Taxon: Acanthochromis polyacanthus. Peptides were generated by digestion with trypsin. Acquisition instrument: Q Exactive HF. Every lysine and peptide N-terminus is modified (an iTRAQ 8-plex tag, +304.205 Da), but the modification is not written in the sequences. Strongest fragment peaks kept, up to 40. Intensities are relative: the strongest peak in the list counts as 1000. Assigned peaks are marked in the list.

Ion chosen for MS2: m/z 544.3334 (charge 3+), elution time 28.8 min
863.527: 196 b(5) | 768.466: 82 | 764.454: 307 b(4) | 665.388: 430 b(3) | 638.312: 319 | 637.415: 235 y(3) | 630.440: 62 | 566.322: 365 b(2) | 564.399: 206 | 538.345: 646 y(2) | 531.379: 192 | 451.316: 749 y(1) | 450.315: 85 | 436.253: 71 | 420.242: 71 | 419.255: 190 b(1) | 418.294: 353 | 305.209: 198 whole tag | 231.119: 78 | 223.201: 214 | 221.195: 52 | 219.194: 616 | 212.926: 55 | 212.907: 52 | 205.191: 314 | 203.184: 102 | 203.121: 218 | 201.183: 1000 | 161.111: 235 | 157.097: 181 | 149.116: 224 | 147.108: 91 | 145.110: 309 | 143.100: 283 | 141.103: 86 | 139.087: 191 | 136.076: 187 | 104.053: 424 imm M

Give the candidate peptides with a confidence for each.
NFVVVMVSK, 0.99